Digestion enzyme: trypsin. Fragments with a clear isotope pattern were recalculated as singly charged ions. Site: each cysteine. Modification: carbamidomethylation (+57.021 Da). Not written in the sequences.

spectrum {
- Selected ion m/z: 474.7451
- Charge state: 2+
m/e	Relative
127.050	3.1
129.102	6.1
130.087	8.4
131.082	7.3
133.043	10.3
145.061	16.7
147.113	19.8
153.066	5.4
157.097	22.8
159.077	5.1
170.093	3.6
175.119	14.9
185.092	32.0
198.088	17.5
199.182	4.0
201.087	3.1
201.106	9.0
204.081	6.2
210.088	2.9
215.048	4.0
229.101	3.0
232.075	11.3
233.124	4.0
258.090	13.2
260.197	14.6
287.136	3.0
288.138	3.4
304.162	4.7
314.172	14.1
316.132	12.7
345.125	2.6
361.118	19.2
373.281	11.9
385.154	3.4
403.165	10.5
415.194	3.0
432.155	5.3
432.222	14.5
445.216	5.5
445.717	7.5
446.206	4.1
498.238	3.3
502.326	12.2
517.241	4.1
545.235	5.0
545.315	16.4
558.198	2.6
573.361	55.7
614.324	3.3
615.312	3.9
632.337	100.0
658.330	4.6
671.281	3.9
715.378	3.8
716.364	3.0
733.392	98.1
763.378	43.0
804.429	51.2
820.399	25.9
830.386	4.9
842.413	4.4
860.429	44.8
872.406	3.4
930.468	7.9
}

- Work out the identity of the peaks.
  147.11 = y1 +K; 260.20 = y2 +I; 373.28 = y3 +L; 502.33 = y4 +E; 573.36 = y5 +A; 733.39 = y6 +C; 804.43 = y7 +A; 145.06 = b2 +GS; 129.10 = y1-H2O; 130.09 = y1-NH3; 715.38 = y6-H2O; 716.36 = y6-NH3; 127.05 = b2-H2O; 198.09 = b3-H2O; 558.20 = b6-H2O; 671.28 = b7-H2O; 314.17 = int AEL; 361.12 = int CAE; 432.16 = int ACAE; 133.04 = Imm-C(cam)

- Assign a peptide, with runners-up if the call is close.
  GSACAELIK
Match probability: 99%